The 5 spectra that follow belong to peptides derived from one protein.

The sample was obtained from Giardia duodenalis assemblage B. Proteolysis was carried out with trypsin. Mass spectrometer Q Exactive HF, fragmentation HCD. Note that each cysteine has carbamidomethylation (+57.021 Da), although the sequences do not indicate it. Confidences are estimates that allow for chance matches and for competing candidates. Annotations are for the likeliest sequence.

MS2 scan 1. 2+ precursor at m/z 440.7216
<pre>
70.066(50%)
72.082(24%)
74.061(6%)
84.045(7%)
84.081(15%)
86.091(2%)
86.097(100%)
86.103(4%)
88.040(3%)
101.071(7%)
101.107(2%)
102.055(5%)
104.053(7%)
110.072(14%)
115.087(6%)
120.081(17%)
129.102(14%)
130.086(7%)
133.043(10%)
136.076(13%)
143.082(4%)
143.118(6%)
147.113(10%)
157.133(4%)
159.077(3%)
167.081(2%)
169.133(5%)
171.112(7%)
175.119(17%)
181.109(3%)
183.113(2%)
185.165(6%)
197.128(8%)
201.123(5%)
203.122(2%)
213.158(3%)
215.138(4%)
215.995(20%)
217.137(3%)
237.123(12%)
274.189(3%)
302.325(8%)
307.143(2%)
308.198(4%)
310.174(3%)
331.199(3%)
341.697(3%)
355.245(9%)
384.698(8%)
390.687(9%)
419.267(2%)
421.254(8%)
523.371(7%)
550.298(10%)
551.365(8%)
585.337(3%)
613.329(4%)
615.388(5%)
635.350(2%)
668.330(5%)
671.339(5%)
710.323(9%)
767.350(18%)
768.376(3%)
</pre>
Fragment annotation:
| m/z | ion |
|---|---|
| 175.12 | y1 |
| 274.19 | y2 |
| 421.25 | y3 |
| 550.30 | y4 |
| 710.32 | y5 |
| 767.35 | y6 |
| 171.11 | b2 |
| 143.12 | a2 |
| 72.08 | imm V |
| 84.05 | imm E-H2O |
| 86.10 | imm L/I |
| 102.06 | imm E |
| 120.08 | imm F |
| 133.04 | imm C(cam) |
Best hit: LGCEFVR (high, 99%)

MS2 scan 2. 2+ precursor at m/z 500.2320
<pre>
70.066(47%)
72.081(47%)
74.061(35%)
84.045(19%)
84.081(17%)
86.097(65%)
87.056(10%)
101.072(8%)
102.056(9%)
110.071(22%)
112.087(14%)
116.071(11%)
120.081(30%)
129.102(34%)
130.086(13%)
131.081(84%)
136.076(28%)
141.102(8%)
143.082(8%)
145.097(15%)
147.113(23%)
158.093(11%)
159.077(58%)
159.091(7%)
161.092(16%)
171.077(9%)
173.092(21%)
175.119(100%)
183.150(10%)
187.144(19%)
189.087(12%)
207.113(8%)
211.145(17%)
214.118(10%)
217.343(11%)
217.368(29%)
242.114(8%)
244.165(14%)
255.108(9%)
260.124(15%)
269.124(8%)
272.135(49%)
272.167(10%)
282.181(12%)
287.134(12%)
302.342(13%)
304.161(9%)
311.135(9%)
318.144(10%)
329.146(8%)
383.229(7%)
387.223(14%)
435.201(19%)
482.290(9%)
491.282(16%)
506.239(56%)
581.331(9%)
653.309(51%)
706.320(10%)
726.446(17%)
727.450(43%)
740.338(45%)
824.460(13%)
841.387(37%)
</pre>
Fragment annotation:
| m/z | ion |
|---|---|
| 175.12 | y1 |
| 304.16 | y2 |
| 435.20 | y3 |
| 506.24 | y4 |
| 653.31 | y5 |
| 740.34 | y6 |
| 841.39 | y7 |
| 159.08 | b2 |
| 260.12 | b3 |
| 158.09 | y1-NH3 |
| 287.13 | y2-NH3 |
| 242.11 | b3-H2O |
| 329.15 | b4-H2O |
| 131.08 | a2 |
| 74.06 | imm T |
| 84.05 | imm E-H2O |
| 102.06 | imm E |
| 112.09 | imm R-NH3 |
| 120.08 | imm F |
Best hit: SATSFAMER (high, 99%)

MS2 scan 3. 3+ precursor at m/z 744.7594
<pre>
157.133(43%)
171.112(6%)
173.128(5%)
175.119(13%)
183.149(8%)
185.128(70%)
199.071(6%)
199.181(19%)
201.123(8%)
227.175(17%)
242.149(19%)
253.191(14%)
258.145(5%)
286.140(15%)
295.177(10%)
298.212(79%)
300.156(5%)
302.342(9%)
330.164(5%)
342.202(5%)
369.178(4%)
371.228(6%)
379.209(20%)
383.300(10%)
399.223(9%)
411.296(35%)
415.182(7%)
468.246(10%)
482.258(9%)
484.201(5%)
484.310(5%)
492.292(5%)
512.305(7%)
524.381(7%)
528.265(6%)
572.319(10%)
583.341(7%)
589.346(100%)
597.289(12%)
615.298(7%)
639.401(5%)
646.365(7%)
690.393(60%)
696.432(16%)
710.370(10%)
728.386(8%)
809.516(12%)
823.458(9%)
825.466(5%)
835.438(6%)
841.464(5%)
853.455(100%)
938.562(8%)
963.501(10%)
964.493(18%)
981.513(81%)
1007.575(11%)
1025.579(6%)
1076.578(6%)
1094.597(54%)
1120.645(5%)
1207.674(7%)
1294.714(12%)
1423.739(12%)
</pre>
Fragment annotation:
| m/z | ion |
|---|---|
| 175.12 | y1 |
| 379.21 | y3 |
| 492.29 | y4 |
| 589.35 | y5 |
| 295.18 | y5 2+ |
| 690.39 | y6 |
| 853.46 | y7 |
| 981.51 | y8 |
| 1094.60 | y9 |
| 1207.67 | y10 |
| 1294.71 | y11 |
| 185.13 | b2 |
| 298.21 | b3 |
| 411.30 | b4 |
| 524.38 | b5 |
| 639.40 | b6 |
| 696.43 | b7 |
| 809.52 | b8 |
| 938.56 | b9 |
| 1025.58 | b10 |
| 572.32 | y5-NH3 |
| 835.44 | y7-H2O |
| 963.50 | y8-H2O |
| 964.49 | y8-NH3 |
| 482.26 | y8-H2O 2+ |
| 1076.58 | y9-H2O |
| 1007.58 | b10-H2O |
| 157.13 | a2 |
| 383.30 | a4 |
| 171.11 | internal-GI |
| 173.13 | internal-SI-CO |
| 199.18 | internal-LI-CO |
| 201.12 | internal-SI |
| 227.18 | internal-LI |
| 242.15 | internal-IQ |
| 286.14 | internal-LDG |
| 300.16 | internal-GIE |
| 330.16 | internal-IES |
| 342.20 | internal-ILD |
| 399.22 | internal-ILDG |
| 415.18 | internal-DGIE |
Best hit: ALIILDGIESIIQYTPIGFR (high, 99%)

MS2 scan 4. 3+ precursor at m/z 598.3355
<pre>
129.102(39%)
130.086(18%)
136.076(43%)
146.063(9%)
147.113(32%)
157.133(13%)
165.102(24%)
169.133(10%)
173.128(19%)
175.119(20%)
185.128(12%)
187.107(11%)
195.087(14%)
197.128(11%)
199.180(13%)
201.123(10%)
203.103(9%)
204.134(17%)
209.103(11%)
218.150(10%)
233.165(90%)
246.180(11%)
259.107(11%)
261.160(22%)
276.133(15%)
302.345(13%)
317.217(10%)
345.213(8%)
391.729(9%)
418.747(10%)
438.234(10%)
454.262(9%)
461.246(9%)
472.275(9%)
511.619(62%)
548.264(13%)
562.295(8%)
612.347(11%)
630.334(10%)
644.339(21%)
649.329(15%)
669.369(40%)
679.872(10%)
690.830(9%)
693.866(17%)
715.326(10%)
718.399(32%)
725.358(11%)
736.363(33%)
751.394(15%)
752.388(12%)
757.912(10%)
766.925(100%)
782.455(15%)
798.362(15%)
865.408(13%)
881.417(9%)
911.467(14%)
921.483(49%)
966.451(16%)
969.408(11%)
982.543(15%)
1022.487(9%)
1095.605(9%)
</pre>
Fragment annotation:
| m/z | ion |
|---|---|
| 147.11 | y1 |
| 246.18 | y2 |
| 612.35 | y5 |
| 669.37 | y6 |
| 782.46 | y7 |
| 391.73 | y7 2+ |
| 982.54 | y9 |
| 1095.61 | y10 |
| 718.40 | y13 2+ |
| 766.93 | y14 2+ |
| 511.62 | y14 3+ |
| 261.16 | b2 |
| 129.10 | y1-H2O |
| 130.09 | y1-NH3 |
| 757.91 | y14-H2O 2+ |
| 233.17 | a2 |
| 438.23 | internal-PPDK |
Best hit: IFPPDKLAELGQTHVK (high, 99%)
Probably co-isolated: VSQDVEGLTESSMNLGK (3+, m/z 598.62): b2 187.11, y2 204.13, y3 317.22, y6 649.33, b7 715.33, y7 736.36, y8 865.41, y9 966.45

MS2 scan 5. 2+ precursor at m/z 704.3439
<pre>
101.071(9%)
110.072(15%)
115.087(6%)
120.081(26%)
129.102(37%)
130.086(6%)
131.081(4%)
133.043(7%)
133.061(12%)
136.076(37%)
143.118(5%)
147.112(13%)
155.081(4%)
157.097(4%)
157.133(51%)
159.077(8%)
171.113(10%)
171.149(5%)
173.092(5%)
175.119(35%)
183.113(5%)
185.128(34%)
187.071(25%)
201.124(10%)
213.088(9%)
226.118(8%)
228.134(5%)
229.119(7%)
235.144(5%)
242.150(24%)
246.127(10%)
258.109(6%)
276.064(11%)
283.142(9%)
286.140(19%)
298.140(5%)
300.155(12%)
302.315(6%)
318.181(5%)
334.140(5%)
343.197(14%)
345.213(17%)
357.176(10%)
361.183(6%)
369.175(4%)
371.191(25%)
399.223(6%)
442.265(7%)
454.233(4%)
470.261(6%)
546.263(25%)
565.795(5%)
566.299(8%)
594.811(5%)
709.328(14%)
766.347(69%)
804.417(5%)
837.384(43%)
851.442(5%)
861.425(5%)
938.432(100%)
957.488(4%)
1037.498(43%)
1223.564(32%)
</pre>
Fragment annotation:
| m/z | ion |
|---|---|
| 175.12 | y1 |
| 361.18 | y3 |
| 546.26 | y5 |
| 709.33 | y6 |
| 766.35 | y7 |
| 837.38 | y8 |
| 938.43 | y9 |
| 1037.50 | y10 |
| 1223.56 | y12 |
| 185.13 | b2 |
| 242.15 | b3 |
| 371.19 | b4 |
| 470.26 | b5 |
| 157.13 | a2 |
| 343.20 | a4 |
| 442.27 | a5 |
| 143.12 | internal-LG-CO |
| 155.08 | internal-TA-H2O |
| 159.08 | internal-GE-CO |
| 171.11 | internal-LG |
| 173.09 | internal-TA |
| 183.11 | internal-VT-H2O |
| 187.07 | internal-GE |
| 201.12 | internal-VT |
| 229.12 | internal-EV |
| 286.14 | internal-GEV |
| 300.16 | internal-LGE |
| 399.22 | internal-LGEV |
| 101.07 | imm Q |
| 136.08 | imm Y |
Best hit: ALGEVTAGYGQADR (high, 99%)

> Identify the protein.
Vesicle-fusing ATPase (QR46_3693, A0A132NRH6).

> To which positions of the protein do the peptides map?
IFPPDKLAELGQTHVK (261-276), SATSFAMER (469-477), ALGEVTAGYGQADR (508-521), LGCEFVR (584-590), ALIILDGIESIIQYTPIGFR (624-643).

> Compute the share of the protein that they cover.
66 of its 766 residues (9%).